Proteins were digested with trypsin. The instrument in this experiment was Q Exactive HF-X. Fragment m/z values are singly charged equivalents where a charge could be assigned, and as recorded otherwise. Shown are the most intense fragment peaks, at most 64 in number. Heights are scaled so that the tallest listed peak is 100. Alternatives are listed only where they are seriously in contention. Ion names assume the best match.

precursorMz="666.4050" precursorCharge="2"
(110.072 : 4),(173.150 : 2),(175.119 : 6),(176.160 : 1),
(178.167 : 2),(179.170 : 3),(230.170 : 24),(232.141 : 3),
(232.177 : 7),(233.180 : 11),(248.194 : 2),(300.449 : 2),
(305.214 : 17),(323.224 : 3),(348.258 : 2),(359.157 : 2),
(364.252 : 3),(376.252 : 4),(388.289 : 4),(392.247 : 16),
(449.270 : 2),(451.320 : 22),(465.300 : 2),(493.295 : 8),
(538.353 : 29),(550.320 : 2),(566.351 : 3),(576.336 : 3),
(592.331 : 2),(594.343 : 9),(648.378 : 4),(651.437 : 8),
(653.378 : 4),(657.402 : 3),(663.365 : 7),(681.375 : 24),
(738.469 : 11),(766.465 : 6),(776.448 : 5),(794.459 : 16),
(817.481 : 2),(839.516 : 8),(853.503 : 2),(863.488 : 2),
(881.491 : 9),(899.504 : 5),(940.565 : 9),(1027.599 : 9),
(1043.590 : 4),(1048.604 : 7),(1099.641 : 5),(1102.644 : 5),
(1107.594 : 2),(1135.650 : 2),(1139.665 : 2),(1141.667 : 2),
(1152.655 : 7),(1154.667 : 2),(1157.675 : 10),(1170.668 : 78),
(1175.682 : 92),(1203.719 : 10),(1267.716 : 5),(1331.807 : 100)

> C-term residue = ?
Lysine [K].

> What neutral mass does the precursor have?
Taking the proton mass 1.00728 off the m/z and then multiplying by 2 gives 1330.795 Da.

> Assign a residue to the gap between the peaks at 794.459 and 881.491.
The residue mass of serine (S) is 87.032, which matches the gap of 87.032.

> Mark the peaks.
451.320 [y1], 538.353 [y2], 651.437 [y3], 738.469 [y4], 839.516 [y5], 940.565 [y6], 392.247 [b1], 493.295 [b2], 594.343 [b3], 681.375 [b4], 794.459 [b5], 881.491 [b6], 576.336 [b3-H2O], 663.365 [b4-H2O], 776.448 [b5-H2O], 863.488 [b6-H2O], 364.252 [a1], 465.300 [a2], 566.351 [a3], 653.378 [a4], 766.465 [a5], 657.402 [prec-H2O(2+)], 1331.807 [prec], 305.214 [cleaved tag]

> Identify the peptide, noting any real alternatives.
(+304.21)-STTSISK(+304.21) [0.99]